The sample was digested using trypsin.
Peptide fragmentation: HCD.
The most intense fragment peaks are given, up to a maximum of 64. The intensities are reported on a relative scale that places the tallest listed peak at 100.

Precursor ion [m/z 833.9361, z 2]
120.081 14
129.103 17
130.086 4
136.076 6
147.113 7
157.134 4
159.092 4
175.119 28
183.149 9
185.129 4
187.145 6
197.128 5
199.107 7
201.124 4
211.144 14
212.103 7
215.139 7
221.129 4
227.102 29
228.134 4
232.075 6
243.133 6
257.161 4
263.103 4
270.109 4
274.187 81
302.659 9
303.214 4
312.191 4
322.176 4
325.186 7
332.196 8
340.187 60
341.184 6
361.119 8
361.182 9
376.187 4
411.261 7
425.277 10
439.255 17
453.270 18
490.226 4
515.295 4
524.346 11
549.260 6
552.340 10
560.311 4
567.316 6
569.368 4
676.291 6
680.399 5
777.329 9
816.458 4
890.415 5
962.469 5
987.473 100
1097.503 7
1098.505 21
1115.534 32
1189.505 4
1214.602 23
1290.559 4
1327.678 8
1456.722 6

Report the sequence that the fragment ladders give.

The precursor m/z of 833.9361 at charge 2+ translates to a neutral mass of 1665.858 Da.

Beginning at water plus a proton (19.018), read the y ions from the C-terminus:
y1 175.119: +156.101 = R
y? 361.182: +186.063 = a gap that fits W, or A + D, or E + G (order open)
y? 490.226: +129.044 = E
y? 676.291: +186.065 = a gap that fits W, or A + D, or E + G (order open)
y? 777.329: +101.038 = T
y? 890.415: +113.086 = L/I
y? 987.473: +97.058 = P
y? 1115.534: +128.061 = Q
y? 1214.602: +99.068 = V
y? 1327.678: +113.076 = L/I
y? 1456.722: +129.044 = E
Intact peptide (MH+) less the final y ion: 210.14 = a gap that fits L/I + P (order open)

Take a proton (1.007) as the start and read the b series from the N-terminus:
b2 211.144: +210.137 = a gap that fits L/I + P (order open)
b3 340.187: +129.043 = E
b4 453.270: +113.083 = L/I
b5 552.340: +99.070 = V
b6 680.399: +128.059 = Q

Sequence with mass gaps: <gap 210.137>ELVQPLT<gap 186.065>E<gap 186.063>R. I and L are not distinguished.

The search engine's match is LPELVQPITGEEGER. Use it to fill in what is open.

LP accounts for the 210.137 gap (calc. 210.137).
GE accounts for the 186.065 gap (calc. 186.064).
GE accounts for the 186.063 gap (calc. 186.064).
Peptide mass: 1665.857 Da (calculated).

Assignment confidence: near certain, 99%
Assigned peaks:
175.119: y1
183.149: a2
187.145: IT-CO internal
197.128: IT-H2O internal
199.107: PE-CO internal
211.144: b2
215.139: IT internal
227.102: PE internal
228.134: VQ internal
243.133: EL internal
312.191: a3
322.176: b3-H2O
325.186: VQP internal
340.187: b3
361.182: y3
425.277: a4
439.255: PELV internal
453.270: b4
490.226: y4
524.346: a5
549.260: y10-H2O(2+)
552.340: b5
567.316: PELVQ internal
676.291: y6
680.399: b6
777.329: y7
890.415: y8
987.473: y9
1098.505: y10-NH3
1115.534: y10
1214.602: y11
1327.678: y12
1456.722: y13